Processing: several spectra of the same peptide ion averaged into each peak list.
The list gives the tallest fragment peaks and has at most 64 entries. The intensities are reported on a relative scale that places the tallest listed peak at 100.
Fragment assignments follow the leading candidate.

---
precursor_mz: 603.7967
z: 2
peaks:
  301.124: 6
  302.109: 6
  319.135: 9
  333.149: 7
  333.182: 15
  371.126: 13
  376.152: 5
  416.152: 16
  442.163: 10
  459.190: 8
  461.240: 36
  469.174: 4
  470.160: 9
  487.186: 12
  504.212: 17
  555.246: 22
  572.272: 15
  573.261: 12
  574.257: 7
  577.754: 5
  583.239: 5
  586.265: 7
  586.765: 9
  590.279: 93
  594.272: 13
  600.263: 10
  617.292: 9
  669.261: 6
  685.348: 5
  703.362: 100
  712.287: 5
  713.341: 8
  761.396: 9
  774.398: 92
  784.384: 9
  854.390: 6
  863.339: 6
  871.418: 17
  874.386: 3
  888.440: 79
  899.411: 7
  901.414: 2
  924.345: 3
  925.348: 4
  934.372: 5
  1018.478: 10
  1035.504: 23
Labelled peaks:
y3 +GTR: 333.182
y4 +Q: 461.240
y5 +E: 590.279
y6 +L: 703.362
y7 +A: 774.398
y8 +N: 888.440
y9 +F: 1035.504
b3 +GNF: 319.135
b5 +NA: 504.212
b6 +L: 617.292
b8 +EQ: 874.386
y5-H2O: 572.272
y6-H2O: 685.348
y8-NH3: 871.418
y9-NH3: 1018.478
b3-H2O: 301.124
b3-NH3: 302.109
b4-NH3: 416.152
b5-NH3: 487.186
b6-NH3: 600.263
internal FNA: 333.149
internal NFN: 376.152
Putative peptide: GNFNALEQGTR (near certain, 99%)
Modified residues: none | Explained intensity: 75% | Cleavages seen: 7 of 10 | Stretches of unproven order: G1-N2, G9-R11

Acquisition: Sample source (organism): Zea mays. Fragmentation was carried out by CID.